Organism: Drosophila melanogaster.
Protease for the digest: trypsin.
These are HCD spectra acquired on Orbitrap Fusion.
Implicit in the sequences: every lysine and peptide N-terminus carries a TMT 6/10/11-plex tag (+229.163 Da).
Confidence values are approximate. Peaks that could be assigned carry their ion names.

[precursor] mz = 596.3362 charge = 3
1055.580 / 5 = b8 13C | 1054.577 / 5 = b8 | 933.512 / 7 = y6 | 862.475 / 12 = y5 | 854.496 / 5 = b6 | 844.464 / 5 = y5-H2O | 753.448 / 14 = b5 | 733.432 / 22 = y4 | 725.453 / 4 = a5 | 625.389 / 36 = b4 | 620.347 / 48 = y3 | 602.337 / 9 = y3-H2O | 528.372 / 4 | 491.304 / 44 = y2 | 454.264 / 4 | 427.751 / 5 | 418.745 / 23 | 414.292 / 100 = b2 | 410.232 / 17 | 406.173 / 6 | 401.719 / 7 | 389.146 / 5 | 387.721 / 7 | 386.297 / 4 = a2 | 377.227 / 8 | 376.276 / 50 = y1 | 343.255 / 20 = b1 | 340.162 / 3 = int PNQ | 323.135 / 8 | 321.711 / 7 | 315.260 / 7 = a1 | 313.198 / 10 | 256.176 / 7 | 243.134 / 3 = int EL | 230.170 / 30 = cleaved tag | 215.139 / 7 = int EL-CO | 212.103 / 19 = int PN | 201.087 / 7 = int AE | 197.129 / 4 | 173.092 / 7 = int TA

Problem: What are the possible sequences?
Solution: IAPNQTAELEDK
Confidence in the match: 99%

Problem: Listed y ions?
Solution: y1, y2, y3, y4, y5 and y6.

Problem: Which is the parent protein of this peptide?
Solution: Protein 4.1 homolog (cora, Q9V8R9), residues 178 to 189; it is shared, with other genes numbering 1.